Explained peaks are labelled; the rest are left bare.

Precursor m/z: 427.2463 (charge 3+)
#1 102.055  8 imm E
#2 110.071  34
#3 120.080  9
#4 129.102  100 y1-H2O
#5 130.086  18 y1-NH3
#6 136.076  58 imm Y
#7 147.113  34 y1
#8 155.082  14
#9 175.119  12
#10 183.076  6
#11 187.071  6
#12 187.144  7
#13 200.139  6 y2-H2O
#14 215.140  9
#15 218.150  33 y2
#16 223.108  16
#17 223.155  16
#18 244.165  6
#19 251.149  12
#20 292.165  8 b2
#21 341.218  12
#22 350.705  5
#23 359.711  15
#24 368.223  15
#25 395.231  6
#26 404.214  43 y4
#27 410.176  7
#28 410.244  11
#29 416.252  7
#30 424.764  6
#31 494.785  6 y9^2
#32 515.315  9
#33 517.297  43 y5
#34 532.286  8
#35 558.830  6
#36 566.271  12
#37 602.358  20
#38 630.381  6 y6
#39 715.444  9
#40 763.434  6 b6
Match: KYKETLLGEAK 0.99
Modifications: none; Intensity explained: 56%; Bond coverage: 6 of 10; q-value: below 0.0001; Order taken from the database: K1-Y2, K3-T5, G8-E9

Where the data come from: Sample from Nasonia vitripennis. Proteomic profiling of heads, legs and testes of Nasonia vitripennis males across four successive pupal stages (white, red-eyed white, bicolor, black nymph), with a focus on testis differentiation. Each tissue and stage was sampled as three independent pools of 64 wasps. The digest was prepared with trypsin. The instrument in this experiment was Q Exactive HF.